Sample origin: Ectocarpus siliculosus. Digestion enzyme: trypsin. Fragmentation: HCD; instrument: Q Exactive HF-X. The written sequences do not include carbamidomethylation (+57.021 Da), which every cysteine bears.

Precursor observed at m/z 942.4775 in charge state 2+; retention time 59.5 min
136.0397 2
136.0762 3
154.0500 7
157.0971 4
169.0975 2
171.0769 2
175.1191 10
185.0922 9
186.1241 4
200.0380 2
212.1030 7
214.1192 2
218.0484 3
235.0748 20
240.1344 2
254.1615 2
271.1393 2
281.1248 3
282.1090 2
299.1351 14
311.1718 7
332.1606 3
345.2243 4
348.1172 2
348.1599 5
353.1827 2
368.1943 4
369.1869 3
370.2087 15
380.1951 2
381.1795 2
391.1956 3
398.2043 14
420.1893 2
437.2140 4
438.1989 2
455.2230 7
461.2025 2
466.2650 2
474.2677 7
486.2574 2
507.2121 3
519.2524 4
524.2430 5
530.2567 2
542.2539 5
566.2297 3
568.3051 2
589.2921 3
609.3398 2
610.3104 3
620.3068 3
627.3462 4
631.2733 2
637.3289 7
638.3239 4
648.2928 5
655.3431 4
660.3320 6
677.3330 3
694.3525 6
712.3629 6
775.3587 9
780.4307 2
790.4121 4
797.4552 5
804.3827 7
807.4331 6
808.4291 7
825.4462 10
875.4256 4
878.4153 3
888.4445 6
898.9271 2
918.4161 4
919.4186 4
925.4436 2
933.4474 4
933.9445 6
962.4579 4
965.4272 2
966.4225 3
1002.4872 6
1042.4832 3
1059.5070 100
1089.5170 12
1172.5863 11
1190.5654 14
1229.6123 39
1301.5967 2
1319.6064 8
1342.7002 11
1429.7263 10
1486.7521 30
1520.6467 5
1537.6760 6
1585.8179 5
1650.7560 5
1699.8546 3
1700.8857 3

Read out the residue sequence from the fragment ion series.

The precursor ion at m/z 942.4775 carries charge 2+, so its neutral mass is 1882.940 Da.

y ions in order from the C-terminus, measured from water plus a proton (19.018):
y1 175.1191: +156.1013 = R
y3 391.1956: +216.0765 = a gap that may be D + T, or E + S (this step gives no order)
y4 519.2524: +128.0568 = Q
y5 648.2928: +129.0404 = E
y(n) 804.3827: +156.0899 = a gap that may be R, or G + V (this step gives no order)
y(n) 875.4256: +71.0429 = A
y(n) 962.4579: +87.0323 = S
y(n) 1059.5070: +97.0491 = P
y(n) 1172.5863: +113.0793 = L/I
y(n) 1229.6123: +57.0260 = G
y(n) 1342.7002: +113.0879 = L/I
y(n) 1429.7263: +87.0261 = S
y(n) 1486.7521: +57.0258 = G
y(n) 1585.8179: +99.0658 = V
y(n) 1699.8546: +114.0367 = N
MH+ exceeds the last y ion by 184.09, corresponding to a gap that may be P + S (this step gives no order)

b series, N-terminal residue first, counted from a proton (1.007):
b2 185.0922: +184.0849 = a gap that may be P + S (this step gives no order)
b3 299.1351: +114.0429 = N
b4 398.2043: +99.0692 = V
b5 455.2230: +57.0187 = G
b6 542.2539: +87.0309 = S
b7 655.3431: +113.0892 = L/I
b8 712.3629: +57.0198 = G
b9 825.4462: +113.0833 = L/I

These singly charged ions give only part of the sequence: <184.0849>NVGSLGLPSA<156.0899>EQ<216.0765>R. L is written for L/I.

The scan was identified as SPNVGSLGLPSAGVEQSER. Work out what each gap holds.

SP weighs 184.085, for the gap of 184.0849.
GV weighs 156.090, for the gap of 156.0899.
SE weighs 216.075, for the gap of 216.0765.
Calculated mass 1882.938 Da; observed 1882.940 Da.

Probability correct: 0.99
Fragment ions:
175.1191: y1
391.1956: y3
519.2524: y4
648.2928: y5
804.3827: y7
875.4256: y8
962.4579: y9
1059.5070: y10
530.2567: y10++
1172.5863: y11
1229.6123: y12
1342.7002: y13
1429.7263: y14
1486.7521: y15
1585.8179: y16
1699.8546: y17
185.0922: b2
299.1351: b3
398.2043: b4
455.2230: b5
542.2539: b6
655.3431: b7
712.3629: b8
825.4462: b9
631.2733: y5-NH3
1042.4832: y10-NH3
281.1248: b3-H2O
282.1090: b3-NH3
380.1951: b4-H2O
381.1795: b4-NH3
437.2140: b5-H2O
438.1989: b5-NH3
524.2430: b6-H2O
637.3289: b7-H2O
694.3525: b8-H2O
807.4331: b9-H2O
808.4291: b9-NH3
157.0971: a2
271.1393: a3
370.2087: a4
627.3462: a7
797.4552: a9
186.1241: internal NV-CO
212.1030: internal PN
214.1192: internal NV
311.1718: internal PNV
368.1943: internal PNVG
568.3051: internal PNVGSL